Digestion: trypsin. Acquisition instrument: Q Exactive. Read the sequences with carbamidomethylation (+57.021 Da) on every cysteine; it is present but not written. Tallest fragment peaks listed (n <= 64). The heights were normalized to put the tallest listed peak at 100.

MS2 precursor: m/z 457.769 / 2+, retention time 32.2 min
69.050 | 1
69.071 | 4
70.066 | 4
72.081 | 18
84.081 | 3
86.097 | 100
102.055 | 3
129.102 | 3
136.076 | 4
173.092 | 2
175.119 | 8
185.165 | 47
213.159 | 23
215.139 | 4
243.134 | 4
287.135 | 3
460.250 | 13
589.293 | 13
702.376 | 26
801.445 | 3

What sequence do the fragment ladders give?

A precursor at m/z 457.769 with charge 2+ means a neutral mass of 913.523 Da.

y series, reading in from the C-terminus, initial value water plus a proton (19.018):
y1 175.119: +156.101 = R
y? 460.250: +285.131 = a gap consistent with E + R, or V + W
y? 589.293: +129.043 = E
y? 702.376: +113.083 = L/I
y? 801.445: +99.069 = V
The gap from the last y ion to the whole peptide (MH+) is 113.09, which corresponds to L/I

These steps get as far as LVLE{285.131}R, leaving the gaps open. Leu and Ile weigh the same, so both are written L.

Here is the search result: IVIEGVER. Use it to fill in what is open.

285.131 Da is GVE, whose residues add up to 285.132.
The peptide's calculated mass is 913.523 Da.

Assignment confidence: firm
Assigned peaks:
ion	m/z
y1	175.119
y4	460.250
y5	589.293
y6	702.376
y7	801.445
b2	213.159
y2-NH3	287.135
a2	185.165
IE-CO internal	215.139
IE internal	243.134
imm V	72.081
imm L/I	86.097
imm E	102.055